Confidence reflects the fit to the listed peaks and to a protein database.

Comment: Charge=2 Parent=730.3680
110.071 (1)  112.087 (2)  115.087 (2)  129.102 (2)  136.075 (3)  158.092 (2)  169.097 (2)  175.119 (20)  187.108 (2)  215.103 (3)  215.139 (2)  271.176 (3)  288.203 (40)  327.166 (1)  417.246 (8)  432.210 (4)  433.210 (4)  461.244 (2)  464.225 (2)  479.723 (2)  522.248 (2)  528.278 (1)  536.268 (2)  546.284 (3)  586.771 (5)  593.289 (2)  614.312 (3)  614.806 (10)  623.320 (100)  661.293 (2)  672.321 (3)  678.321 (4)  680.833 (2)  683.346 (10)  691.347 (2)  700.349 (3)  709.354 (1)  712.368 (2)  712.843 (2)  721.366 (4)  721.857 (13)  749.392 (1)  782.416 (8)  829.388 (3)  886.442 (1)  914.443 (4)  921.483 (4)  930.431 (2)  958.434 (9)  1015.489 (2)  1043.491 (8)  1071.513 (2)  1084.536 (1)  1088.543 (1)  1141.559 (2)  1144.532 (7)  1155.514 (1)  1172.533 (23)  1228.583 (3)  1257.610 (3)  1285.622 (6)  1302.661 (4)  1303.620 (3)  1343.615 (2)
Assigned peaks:
y1 +R 175.119
y2 +L 288.203
y3 +E 417.246
y4 +E 546.284
y5 +H 683.346
y6 +V 782.416
y10^2 623.320
y11^2 +D 680.833
b2 +VD 215.103
b6 678.321
b8 +VH 914.443
b9 +E 1043.491
b9^2 522.248
b10 +E 1172.533
b10^2 586.771
b11 +L 1285.622
y1-NH3 158.092
y2-NH3 271.176
y4-H2O 528.278
y7-NH3 921.483
y7-NH3^2 461.244
y10-H2O^2 614.312
y10-NH3^2 614.806
y11-NH3^2 672.321
b6-NH3 661.293
b10-NH3 1155.514
a2 187.108
a9 1015.489
a10 1144.532
parent-H2O^2 721.366
parent-NH3^2 721.857
int(SGYR) 464.225
Imm-H 110.071
Imm-R-NH3 112.087
Imm-Y 136.075
Proposed peptide: VDSGYRVHEELR (firm)
Molecular formula: C62H98N20O21
Calculated mass: 1458.7215 Da
Explained intensity: 82%
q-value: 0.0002
Order not fixed by the main ion series: S3-R6

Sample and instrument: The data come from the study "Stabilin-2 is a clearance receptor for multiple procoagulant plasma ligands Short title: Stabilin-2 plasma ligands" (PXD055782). Biological source: Homo sapiens. The study looks for plasma proteins cleared by the receptor stabilin-2, whose damaging variants are linked to venous thrombosis. Cells stably expressing stabilin-2 fused to TurboID were incubated with human plasma and biotin. Biotinylated proteins from endocytic vesicles were purified on streptavidin and identified by mass spectrometry to find stabilin-2 specific ligands. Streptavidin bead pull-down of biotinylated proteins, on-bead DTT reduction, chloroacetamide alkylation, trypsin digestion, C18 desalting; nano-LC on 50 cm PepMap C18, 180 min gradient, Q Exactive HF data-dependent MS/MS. Conditions of this sample: material: cultured cells incubated with human plasma; treatment: human plasma and biotin (TurboID proximity labeling); extract: streptavidin pull-down of biotinylated proteins. Protease used: trypsin. Dissociation method: HCD.